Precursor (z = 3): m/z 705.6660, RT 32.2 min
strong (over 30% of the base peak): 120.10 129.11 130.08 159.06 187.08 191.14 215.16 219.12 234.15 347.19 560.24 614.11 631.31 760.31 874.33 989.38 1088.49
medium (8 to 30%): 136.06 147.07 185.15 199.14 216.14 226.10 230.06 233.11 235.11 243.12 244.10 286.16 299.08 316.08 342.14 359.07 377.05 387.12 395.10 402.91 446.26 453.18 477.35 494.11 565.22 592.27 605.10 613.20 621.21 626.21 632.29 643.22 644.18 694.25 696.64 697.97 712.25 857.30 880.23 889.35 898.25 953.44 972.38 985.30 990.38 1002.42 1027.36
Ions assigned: y1 = 147.07 | y2 = 234.15 | y3 = 347.19 | y4 = 446.26 | y5 = 560.24 | y6 = 631.31 | y6++ = 316.08 | y7 = 760.31 | y8 = 874.33 | y9 = 989.38 | y10 = 1088.49 | b2 = 219.12 | b4 = 453.18 | b5 = 613.20 | b6 = 712.25 | b7 = 898.25 | b8 = 1027.36 | b10++ = 621.21 | y1-H2O = 129.11 | y1-NH3 = 130.08 | y9-NH3 = 972.38 | b6-H2O = 694.25 | b7-H2O = 880.23 | a2 = 191.14 | immonium F = 120.10 | immonium W = 159.06 | y6 13C = 632.29 | y9 13C = 990.38
Peptide call: FAFSC[+57.0215]VWEVDNEANVLSK (very strong)
PTMs: carbamidomethylation on C5 | Molecular formula: C95H139N23O30S | Theoretical neutral mass: 2113.9779 Da | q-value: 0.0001 | Observed mass: 2113.976 Da

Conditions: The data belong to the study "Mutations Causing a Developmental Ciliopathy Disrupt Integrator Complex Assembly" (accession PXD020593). Species listed for the study: Drosophila melanogaster and Homo sapiens. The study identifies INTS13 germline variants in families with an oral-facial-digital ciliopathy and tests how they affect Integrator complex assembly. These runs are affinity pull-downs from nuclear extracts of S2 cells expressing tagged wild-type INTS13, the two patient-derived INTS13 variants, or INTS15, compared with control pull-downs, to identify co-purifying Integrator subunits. Experimental condition: strain: S2. Proteolysis was carried out with trypsin. For these measurements the instrument was Orbitrap Fusion. MS2 resolution: low (0.5 m/z tolerance).